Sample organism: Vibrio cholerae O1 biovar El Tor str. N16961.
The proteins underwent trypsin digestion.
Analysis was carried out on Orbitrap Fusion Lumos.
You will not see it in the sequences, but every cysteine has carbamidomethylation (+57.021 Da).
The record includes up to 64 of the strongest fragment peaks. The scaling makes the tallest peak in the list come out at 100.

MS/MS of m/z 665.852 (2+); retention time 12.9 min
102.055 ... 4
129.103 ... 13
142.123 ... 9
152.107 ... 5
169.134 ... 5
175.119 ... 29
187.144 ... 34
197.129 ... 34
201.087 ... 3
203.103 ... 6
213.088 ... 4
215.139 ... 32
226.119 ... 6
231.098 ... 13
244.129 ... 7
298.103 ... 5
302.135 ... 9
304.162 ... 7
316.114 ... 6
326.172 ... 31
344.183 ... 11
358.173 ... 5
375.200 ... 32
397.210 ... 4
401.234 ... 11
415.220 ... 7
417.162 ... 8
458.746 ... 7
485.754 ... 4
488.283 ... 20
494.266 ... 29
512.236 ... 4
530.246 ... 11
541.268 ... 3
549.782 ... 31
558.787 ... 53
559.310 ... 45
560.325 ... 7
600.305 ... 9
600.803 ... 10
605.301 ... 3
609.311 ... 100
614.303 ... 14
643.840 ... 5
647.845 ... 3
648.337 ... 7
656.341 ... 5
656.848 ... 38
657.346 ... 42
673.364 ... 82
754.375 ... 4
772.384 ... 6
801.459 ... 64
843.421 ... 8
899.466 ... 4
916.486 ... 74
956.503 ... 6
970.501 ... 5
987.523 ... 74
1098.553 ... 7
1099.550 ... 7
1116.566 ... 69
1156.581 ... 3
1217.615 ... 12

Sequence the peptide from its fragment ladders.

Taking the precursor at m/z 665.852 with its charge of 2+, we get a neutral mass of 1329.689 Da.

y series, C-terminal residue first, counted from water plus a proton (19.018):
y1 175.119: +156.101 = R
y2 304.162: +129.043 = E
y3 375.200: +71.038 = A
y4 488.283: +113.083 = L/I
y6 673.364: +185.081 = perhaps A + N, or G + Q (order unknown)
y7 801.459: +128.095 = K
y8 916.486: +115.027 = D
y9 987.523: +71.037 = A
y10 1116.566: +129.043 = E
y11 1217.615: +101.049 = T
The last y ion falls 113.08 short of MH+, which corresponds to L/I

b series (read from the N-terminus; start 1.007, a proton):
b2 215.139: +214.132 = perhaps L/I + T (order unknown)
b3 344.183: +129.044 = E
b4 415.220: +71.037 = A
b5 530.246: +115.026 = D
b7 772.384: +242.138 = perhaps E + L/I, or K + N (order unknown)
b8 843.421: +71.037 = A
b9 956.503: +113.082 = L/I
b11 1156.581: +200.078 = perhaps A + E (order unknown)
What is left from the last b ion to MH+ less water: 156.11 = R

Given the precursor mass, the b ion at 772.384 and the y ion at 673.364 break bonds that are 114.04 apart: N

The matched peptide is LTEADKNAIAER, calculated mass 1329.689 Da. The masses do not tell L from I, so that choice is not read from the ladders.

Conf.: very high
Fragment matches: y11^2+ at 609.311, y6 at 673.364, y9 at 987.523, y8 at 916.486, y10 at 1116.566, y7 at 801.459, y10^2+ at 558.787, parent-NH3^2+ at 657.346, parent-H2O^2+ at 656.848, a2 at 187.144, b2-H2O at 197.129, b2 at 215.139, y3 at 375.200, y10-H2O^2+ at 549.782, b3-H2O at 326.172, y9^2+ at 494.266, y1 at 175.119, y4 at 488.283, internal TE at 231.098, y11 at 1217.615, b3 at 344.183, y7^2+ at 401.234, b5 at 530.246, y11-NH3^2+ at 600.803, y11-H2O^2+ at 600.305, internal TEA at 302.135, b8 at 843.421, internal TEAD at 417.162, y8^2+ at 458.746, y10-NH3 at 1099.550, internal DK at 244.129, y2 at 304.162, y10-H2O at 1098.553, b4 at 415.220, b7 at 772.384, b9 at 956.503, internal EAD at 316.114, internal TE-CO at 203.103, y6-NH3 at 656.341, y3-NH3 at 358.173, internal EAD-H2O at 298.103, y9-NH3 at 970.501, Imm-E at 102.055, internal TE-H2O at 213.088, y8-NH3 at 899.466, b4-H2O at 397.210, b5-H2O at 512.236, y9-NH3^2+ at 485.754, b7-H2O at 754.375, b11 at 1156.581, internal EA at 201.087